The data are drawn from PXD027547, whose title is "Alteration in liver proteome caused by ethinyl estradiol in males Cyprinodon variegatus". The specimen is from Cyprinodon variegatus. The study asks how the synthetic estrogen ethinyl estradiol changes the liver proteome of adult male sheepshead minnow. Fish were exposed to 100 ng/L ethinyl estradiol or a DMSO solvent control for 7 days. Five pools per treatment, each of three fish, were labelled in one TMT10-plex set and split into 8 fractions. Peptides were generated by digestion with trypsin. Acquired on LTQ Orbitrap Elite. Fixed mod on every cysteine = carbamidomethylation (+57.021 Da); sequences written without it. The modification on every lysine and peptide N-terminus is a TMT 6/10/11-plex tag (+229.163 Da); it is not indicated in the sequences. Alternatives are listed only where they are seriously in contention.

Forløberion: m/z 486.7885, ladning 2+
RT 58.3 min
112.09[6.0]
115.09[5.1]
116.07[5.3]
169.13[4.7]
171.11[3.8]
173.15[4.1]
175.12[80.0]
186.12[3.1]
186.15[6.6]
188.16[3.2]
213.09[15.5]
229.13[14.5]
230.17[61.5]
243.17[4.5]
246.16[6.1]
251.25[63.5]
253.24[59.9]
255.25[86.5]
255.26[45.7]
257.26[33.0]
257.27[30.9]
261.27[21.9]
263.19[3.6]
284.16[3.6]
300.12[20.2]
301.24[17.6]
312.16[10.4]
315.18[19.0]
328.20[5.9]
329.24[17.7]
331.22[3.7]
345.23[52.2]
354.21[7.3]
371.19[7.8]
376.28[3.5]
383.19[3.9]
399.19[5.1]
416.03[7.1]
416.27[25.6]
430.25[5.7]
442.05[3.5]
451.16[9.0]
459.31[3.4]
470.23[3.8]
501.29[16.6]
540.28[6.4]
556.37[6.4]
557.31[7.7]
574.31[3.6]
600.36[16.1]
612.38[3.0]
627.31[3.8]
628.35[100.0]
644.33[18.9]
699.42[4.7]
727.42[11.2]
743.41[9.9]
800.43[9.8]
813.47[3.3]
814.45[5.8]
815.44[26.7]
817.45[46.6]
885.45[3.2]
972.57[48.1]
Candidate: VSPDVAR (prob. 95%)
Modifications: only the fixed ones
Chemical formula: C39[13C]4H74N11[15N]O13
Precursor mass error: +2.2 ppm
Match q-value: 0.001
From protein: Catalase (A0A3Q2EEA2)
Residues: 425-431
Species: Cyprinodon variegatus
Neutral mass: 971.562 Da
Interpreted peaks:
628.35 b4
175.12 y1
230.17 intact tag
345.23 y3
972.57 precursor
416.27 b2
300.12 int. SPD
644.33 y6
329.24 b1
301.24 a1
600.36 a4
229.13 y2-NH3
727.42 b5
312.16 int. PDV
557.31 y5
540.28 y5-NH3
246.16 y2
112.09 imm(R-NH3)
328.20 y3-NH3
399.19 int. SPDV
699.42 a5
383.19 int. PDVA
627.31 y6-NH3